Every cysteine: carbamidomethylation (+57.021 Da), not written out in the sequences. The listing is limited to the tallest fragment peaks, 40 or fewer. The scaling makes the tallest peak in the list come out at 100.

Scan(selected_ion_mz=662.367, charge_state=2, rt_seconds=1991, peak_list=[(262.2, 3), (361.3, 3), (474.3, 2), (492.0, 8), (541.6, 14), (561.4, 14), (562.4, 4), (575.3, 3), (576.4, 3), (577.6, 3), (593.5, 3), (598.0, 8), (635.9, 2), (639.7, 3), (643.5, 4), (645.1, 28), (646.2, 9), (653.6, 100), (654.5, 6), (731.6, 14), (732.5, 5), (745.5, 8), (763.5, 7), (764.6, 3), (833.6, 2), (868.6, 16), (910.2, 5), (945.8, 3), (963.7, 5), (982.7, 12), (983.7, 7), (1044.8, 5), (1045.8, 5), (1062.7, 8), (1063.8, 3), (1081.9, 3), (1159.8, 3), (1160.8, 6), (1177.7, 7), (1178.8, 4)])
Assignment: ELVNHAVSLVDK [99%]
PTMs: none
Chemical formula: C58H98N16O19
Theoretical neutral mass: 1322.7194 Da
Matched intensity: 78%
Backbone bonds with an ion: 9 of 11
Measured neutral mass: 1322.719 Da
Order taken from the database: A6-V7, D11-K12
Interpreted peaks: y2 at 262.2, y3 at 361.3, y4 at 474.3, y5 at 561.4, y7 at 731.6, y8 at 868.6, y9 at 982.7, y9 2+ at 492.0, y10 at 1081.9, y10 2+ at 541.6, y11 2+ at 598.0, b5 at 593.5, b7 at 763.5, b9 at 963.7, b10 at 1062.7, y6-NH3 at 643.5, b5-H2O at 575.3, b7-H2O at 745.5, b8-NH3 at 833.6, b9-H2O at 945.8, b10-H2O at 1044.8, b11-H2O at 1159.8, b11-NH3 at 1160.8, parent-H2O 2+ at 653.6, y5 isotope at 562.4, y7 isotope at 732.5, b7 isotope at 764.6, y9 isotope at 983.7

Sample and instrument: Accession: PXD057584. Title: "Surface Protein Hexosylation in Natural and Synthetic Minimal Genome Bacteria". Organisms in this study: Mycoplasmoides genitalium G37 and Mycoplasma mycoides subsp. capri str. GM12. The sample: strain: JCVI-Syn3A; material: membrane-enriched cell fraction; genotype: synthetic minimal genome; medium: SP4 medium with 3 mg/mL maltose; time: stationary phase; extract: trypsin/Lys-C digest, C18 cleanup. Enzyme: trypsin. Mass spectrometer used: LTQ Orbitrap Velos Pro. Low-resolution MS/MS; allow 0.5 m/z on fragment masses.